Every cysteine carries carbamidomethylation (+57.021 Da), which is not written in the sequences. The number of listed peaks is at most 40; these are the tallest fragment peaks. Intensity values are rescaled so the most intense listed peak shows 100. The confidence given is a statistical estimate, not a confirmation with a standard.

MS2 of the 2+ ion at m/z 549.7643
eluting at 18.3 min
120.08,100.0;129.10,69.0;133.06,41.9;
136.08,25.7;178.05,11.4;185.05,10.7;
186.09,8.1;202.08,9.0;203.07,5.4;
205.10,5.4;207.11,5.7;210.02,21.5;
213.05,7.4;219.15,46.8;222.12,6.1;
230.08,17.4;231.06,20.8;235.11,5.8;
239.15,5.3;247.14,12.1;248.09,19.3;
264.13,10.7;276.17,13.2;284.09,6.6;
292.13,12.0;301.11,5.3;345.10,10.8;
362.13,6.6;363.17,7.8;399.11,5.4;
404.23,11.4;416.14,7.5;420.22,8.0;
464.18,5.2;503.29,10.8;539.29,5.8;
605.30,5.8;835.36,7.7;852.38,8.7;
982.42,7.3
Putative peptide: VFKQYANDN (99%)
Molecular formula: C49H71N13O16 | Calculated monoisotopic mass: 1097.5142 Da | Intensity explained: 71% | Cleavages seen: 5 of 8 | Protein: Immunoglobulin G-binding protein G (spg, P06654) | Species: Streptococcus sp. | Observed mass: 1097.514 Da | Cleavage: one end was not made by the enzyme
Peak annotations:
mz,ion
120.08,F immonium
133.06,y1
136.08,Y immonium
186.09,AN internal
207.11,YA-28 internal
219.15,a2
230.08,y2-18
231.06,y2-17
235.11,YA internal
247.14,b2
248.09,y2
264.13,QY-28 internal
276.17,FK internal
292.13,QY internal
301.11,AND internal
345.10,y3-17
362.13,y3
363.17,QYA internal
404.23,FKQ internal
416.14,y4-17
420.22,KQY internal
464.18,YAND internal
503.29,b4
835.36,y7-17
852.38,y7
982.42,y8-17

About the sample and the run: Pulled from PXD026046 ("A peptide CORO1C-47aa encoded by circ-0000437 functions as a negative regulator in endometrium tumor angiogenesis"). Biological source: Homo sapiens. Proteins bound to the tagged peptide were pulled down from two endometrial cancer cell lines with anti-HA antibody and compared with IgG control pull-downs to find interaction partners. The sample: strain: HEC-1-B; material: cells; treatment: anti-HA immunoprecipitation. Peptides were produced with trypsin as the protease. The spectra come from LTQ Orbitrap Elite, and fragmentation was by HCD.